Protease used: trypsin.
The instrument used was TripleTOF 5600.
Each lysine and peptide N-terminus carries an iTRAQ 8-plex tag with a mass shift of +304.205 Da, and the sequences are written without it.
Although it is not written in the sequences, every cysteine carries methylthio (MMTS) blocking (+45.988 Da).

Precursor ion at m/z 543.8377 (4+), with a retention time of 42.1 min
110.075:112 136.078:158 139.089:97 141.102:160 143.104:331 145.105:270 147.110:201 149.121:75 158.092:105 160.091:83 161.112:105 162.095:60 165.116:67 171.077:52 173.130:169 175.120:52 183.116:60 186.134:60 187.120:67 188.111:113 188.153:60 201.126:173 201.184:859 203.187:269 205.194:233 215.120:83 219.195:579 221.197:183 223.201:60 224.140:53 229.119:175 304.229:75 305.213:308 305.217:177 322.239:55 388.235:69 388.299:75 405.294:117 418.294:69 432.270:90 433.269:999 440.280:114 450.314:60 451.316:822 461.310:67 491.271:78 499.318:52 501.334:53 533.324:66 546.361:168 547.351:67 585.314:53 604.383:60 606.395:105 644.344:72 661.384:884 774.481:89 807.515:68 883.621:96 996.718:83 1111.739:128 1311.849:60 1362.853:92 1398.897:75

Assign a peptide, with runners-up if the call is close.
QIDLSTVDLKK
Conf.: very strong

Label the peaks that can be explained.
mz,ion
305.213,cleaved tag
433.269,b1
451.316,y1
546.361,b2
644.344,b3-NH3
661.384,b3
774.481,b4
883.621,y2
996.718,y3
1111.739,y4
1311.849,y6
1398.897,y7

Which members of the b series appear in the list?
b1, b2, b3 and b4.

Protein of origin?
Mesencephalic astrocyte-derived neurotrophic factor (MANF, P55145), residues 124 to 134.

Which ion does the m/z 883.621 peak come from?
The ion y2 accounts for m/z 883.621: the last 2 residues (KK), charge 1+.

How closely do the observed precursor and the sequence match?
Theoretical m/z = 543.8396, thus error = -3.5 ppm.